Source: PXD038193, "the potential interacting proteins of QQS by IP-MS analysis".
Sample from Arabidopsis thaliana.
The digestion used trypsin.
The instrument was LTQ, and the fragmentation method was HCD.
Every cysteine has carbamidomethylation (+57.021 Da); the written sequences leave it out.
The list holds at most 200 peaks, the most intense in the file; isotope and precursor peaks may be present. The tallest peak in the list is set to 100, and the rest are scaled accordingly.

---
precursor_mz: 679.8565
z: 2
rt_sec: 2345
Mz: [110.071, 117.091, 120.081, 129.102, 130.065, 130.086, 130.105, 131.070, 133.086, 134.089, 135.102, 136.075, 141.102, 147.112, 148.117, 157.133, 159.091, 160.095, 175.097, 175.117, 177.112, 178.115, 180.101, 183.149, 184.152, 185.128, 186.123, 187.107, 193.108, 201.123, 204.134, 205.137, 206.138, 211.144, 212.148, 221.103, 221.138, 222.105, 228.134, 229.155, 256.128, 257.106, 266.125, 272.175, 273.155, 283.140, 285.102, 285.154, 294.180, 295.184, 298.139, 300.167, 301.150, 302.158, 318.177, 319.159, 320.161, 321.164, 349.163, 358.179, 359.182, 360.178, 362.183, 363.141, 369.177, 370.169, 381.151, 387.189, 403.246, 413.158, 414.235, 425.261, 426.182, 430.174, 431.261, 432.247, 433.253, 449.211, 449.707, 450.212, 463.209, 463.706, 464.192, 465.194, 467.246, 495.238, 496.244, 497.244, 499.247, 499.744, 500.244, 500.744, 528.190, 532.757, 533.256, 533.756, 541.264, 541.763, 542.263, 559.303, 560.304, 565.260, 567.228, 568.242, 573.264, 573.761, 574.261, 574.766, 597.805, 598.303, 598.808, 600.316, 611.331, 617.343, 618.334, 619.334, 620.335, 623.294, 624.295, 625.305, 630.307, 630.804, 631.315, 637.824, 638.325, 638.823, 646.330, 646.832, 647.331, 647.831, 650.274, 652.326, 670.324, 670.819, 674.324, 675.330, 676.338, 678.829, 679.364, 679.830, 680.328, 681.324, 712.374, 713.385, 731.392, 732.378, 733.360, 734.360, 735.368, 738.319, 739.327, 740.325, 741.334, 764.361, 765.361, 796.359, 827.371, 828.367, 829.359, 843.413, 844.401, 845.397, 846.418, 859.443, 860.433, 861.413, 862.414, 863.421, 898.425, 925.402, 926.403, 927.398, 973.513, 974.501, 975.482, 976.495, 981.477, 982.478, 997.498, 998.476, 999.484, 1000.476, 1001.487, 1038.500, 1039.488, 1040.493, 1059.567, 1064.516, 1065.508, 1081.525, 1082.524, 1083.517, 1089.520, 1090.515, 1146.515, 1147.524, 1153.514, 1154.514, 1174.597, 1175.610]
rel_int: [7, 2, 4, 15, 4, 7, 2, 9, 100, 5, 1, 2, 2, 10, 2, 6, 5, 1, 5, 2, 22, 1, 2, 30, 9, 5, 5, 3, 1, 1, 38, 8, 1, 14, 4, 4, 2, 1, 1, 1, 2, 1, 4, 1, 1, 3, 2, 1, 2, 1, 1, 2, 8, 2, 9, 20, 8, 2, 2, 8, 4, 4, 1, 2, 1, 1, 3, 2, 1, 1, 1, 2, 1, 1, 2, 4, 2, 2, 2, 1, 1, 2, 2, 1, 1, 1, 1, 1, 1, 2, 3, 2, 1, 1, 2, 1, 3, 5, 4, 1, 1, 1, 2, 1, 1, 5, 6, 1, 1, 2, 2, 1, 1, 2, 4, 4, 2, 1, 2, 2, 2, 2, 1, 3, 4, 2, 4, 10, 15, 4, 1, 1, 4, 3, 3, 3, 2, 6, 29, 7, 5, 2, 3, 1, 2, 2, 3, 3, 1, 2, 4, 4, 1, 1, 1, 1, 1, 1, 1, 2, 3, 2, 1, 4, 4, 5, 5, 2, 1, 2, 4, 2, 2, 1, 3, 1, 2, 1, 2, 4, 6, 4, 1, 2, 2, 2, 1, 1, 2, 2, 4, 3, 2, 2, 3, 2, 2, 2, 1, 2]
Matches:
  ALDSLFTADHIR	probable
PTMs: none | Precursor error: -0.4 ppm | Share of listed intensity explained: 7% | Bond coverage: 8 of 11
Peaks accounted for:
* 110.071 = H immonium
* 120.081 = F immonium
* 157.133 = a2
* 175.117 = y1
* 185.128 = b2
* 369.177 = b4-H2O
* 387.189 = b4
* 425.261 = y3
* 611.331 = y5
* 647.331 = b6
* 712.374 = y6
* 859.443 = y7
* 1059.567 = y9
* 1174.597 = y10
* 1175.610 = y10 isotope